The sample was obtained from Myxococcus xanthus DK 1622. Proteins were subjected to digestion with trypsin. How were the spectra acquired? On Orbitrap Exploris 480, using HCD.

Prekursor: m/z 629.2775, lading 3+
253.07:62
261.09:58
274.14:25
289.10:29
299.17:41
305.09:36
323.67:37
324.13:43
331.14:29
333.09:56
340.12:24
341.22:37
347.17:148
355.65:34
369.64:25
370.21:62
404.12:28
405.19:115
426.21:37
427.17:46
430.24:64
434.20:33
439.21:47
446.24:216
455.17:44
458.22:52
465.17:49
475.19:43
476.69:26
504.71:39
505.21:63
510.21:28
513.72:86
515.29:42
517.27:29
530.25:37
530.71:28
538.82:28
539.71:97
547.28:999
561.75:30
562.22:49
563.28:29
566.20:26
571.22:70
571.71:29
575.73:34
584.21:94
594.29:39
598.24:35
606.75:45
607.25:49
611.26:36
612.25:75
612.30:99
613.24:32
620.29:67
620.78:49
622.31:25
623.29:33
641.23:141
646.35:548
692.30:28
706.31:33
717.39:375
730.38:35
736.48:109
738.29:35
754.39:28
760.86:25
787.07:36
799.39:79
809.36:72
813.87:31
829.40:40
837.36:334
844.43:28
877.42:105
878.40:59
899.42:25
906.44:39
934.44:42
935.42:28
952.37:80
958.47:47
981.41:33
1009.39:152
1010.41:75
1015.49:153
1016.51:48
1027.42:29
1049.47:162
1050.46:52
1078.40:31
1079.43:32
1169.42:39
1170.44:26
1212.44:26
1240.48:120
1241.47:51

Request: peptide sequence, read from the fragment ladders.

Precursor m/z = 629.2775, charge = 3+, neutral mass = 1884.811 Da.

Series: y; read from: C-terminus; start: water plus a proton (19.018):
y? 347.17: +328.15 = residues not identified by this step
y? 446.24: +99.07 = V
y? 547.28: +101.04 = T
y? 646.35: +99.07 = V
y? 717.39: +71.04 = A
y? 877.42: +160.03 = C(+57.02)
y? 934.44: +57.02 = G
y? 1049.47: +115.03 = maybe D
Last y -> MH+ (whole peptide): 836.35 = residues not identified by this step

From the N-terminus, the b series, with one proton (1.007) as its origin:
b2 261.09: +260.08 = possibly E + M (order not shown)
b4 455.17: +194.08 = possibly G + H (order not shown)
b5 584.21: +129.04 = E
b6 641.23: +57.02 = G
b7 738.29: +97.06 = P
b8 837.36: +99.07 = V
b9 952.37: +115.01 = maybe D
b10 1009.39: +57.02 = G
b11 1169.42: +160.03 = C(+57.02)

Combined: <260.08><194.08>EGPV<115.01>GC[Carbamidomethyl]AVTV<328.15>. These steps give only the mass of each gap.

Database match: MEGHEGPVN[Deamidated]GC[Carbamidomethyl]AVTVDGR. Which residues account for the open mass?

ME accounts for the 260.08 gap (calc. 260.083).
GH accounts for the 194.08 gap (calc. 194.080).
N[Deamidated] accounts for the 115.01 gap (calc. 115.027).
DGR accounts for the 328.15 gap (calc. 328.150).
Calculated mass 1884.809 Da; observed 1884.811 Da.

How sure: confident
Identified fragments:
347.17  y3
446.24  y4
547.28  y5
274.14  y5++
646.35  y6
323.67  y6++
717.39  y7
877.42  y8
439.21  y8++
934.44  y9
1049.47  y10
623.29  y12++
261.09  b2
455.17  b4
584.21  b5
641.23  b6
738.29  b7
369.64  b7++
837.36  b8
952.37  b9
476.69  b9++
1009.39  b10
505.21  b10++
1169.42  b11
1240.48  b12
530.25  y5-NH3
566.20  b5-H2O
427.17  a4
809.36  a8
981.41  a10
289.10  int. GC[Carbamidomethyl]A
324.13  int. EGH
331.14  int. C[Carbamidomethyl]AV
333.09  int. N[Deamidated]GC[Carbamidomethyl]
404.12  int. N[Deamidated]GC[Carbamidomethyl]A